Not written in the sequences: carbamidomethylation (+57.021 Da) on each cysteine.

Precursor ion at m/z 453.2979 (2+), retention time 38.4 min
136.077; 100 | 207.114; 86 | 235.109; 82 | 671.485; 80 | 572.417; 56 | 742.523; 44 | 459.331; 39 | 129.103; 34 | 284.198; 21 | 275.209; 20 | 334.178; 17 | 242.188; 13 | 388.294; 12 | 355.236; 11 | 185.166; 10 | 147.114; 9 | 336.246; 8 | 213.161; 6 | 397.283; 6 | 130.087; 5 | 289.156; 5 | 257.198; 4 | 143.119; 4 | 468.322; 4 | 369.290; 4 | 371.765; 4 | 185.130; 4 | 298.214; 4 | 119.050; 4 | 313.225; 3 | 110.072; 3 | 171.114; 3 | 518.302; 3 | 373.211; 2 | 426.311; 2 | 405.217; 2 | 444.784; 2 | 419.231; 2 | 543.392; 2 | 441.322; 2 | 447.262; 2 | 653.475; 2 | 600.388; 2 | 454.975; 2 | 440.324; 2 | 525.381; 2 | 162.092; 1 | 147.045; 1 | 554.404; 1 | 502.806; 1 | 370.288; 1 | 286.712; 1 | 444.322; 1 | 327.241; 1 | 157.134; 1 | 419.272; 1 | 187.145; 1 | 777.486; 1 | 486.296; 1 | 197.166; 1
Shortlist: {"YAVIALKK": 0.99}
Modified residues: none; Molecular formula: C44H76N10O10; Calculated monoisotopic mass: 904.5746 Da; Mass error: +7.3 ppm; Intensity explained: 93%; Bond coverage: 7 of 7; Species: Homo sapiens; Neutral mass: 904.581 Da; Stretches of unproven order: none
Matched peaks:
immonium Y	136.08
a2	207.11
b2	235.11
y6	671.49
y5	572.42
y7	742.52
y4	459.33
y1-H2O	129.10
AVI internal	284.20
y2	275.21
b3	334.18
LK internal	242.19
y3	388.29
AVIA internal	355.24
VI-CO internal	185.17
y1	147.11
y6^2+	336.25
VI internal	213.16
VIAL internal	397.28
y1-NH3	130.09
y2-H2O	257.20
AV-CO internal	143.12
y7^2+	371.77
IA internal	185.13
IAL internal	298.21
ALK internal	313.23
AV internal	171.11
b5	518.30
IALK internal	426.31
precursor-NH3^2+	444.78
y4-H2O	441.32
b4	447.26
y5^2+	286.71
IA-CO internal	157.13

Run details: Taxonomy: Homo sapiens. Tandem mass spectra were obtained by HCD.